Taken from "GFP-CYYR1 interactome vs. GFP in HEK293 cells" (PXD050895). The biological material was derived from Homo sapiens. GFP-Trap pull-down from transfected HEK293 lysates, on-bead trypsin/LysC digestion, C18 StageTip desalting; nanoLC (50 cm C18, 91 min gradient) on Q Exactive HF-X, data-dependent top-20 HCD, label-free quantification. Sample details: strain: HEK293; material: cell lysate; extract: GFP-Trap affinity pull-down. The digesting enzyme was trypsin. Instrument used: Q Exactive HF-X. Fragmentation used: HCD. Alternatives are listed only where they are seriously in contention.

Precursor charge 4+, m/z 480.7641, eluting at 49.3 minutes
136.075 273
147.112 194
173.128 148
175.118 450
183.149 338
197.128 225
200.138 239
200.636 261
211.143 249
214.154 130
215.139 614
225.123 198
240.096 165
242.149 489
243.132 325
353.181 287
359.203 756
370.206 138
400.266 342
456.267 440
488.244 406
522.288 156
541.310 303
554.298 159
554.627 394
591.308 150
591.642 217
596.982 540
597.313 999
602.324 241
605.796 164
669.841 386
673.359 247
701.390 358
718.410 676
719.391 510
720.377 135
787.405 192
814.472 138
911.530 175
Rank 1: IQQLVKEFFNGKEPSR (99%)
Error: +0.4 ppm
Observed mass: 1919.027 Da
Order not fixed by the main ion series: I1-Q2, L4-V5, E7-F9, G11-K12, P14-S15
Fragment matches: {"y1": 175.118, "y3": 359.203, "y4": 488.244, "y6": 673.359, "y6+++": 225.123, "y7": 787.405, "y10++": 605.796, "y11++": 669.841, "b2": 242.149, "b3": 370.206, "b3-NH3": 353.181, "a2": 214.154}